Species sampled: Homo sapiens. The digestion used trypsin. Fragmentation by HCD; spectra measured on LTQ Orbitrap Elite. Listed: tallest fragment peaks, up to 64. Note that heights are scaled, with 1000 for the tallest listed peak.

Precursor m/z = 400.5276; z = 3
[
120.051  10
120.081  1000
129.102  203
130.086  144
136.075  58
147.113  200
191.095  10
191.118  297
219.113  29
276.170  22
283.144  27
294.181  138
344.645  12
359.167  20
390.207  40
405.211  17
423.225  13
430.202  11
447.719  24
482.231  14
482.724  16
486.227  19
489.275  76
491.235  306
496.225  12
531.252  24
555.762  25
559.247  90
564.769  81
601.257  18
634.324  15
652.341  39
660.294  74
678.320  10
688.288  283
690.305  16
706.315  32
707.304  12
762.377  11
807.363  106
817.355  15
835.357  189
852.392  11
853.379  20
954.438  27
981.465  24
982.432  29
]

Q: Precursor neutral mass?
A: Mass (neutral) 1198.561 Da, computed as (m/z − 1.00728) × 3.

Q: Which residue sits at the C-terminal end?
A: It is lysine (K).

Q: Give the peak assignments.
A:
120.08: imm(F)
129.10: y1-18
130.09: y1-17
147.11: y1
191.12: a2
219.11: b2
276.17: y2-18
294.18: y2
359.17: SDR internal
390.21: y6^2+
405.21: y3-18
423.23: y3
430.20: SDRA internal
447.72: y7^2+
482.23: y8-18^2+
482.72: y8-17^2+
486.23: RAEE internal
491.24: y8^2+
555.76: y9-18^2+
564.77: y9^2+
762.38: y6-17
981.47: y8

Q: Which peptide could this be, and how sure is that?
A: AFSDRAEEFK, 99%

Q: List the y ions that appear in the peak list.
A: y1, y2, y3, y6, y7, y8 and y9.

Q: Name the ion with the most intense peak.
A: That's imm(F) at m/z 120.081, in other words the immonium ion of phenylalanine.

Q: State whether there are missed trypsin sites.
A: 1 missed, following R5.

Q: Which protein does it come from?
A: Peroxiredoxin-1 (PRDX1, Q06830), residues 58 to 67.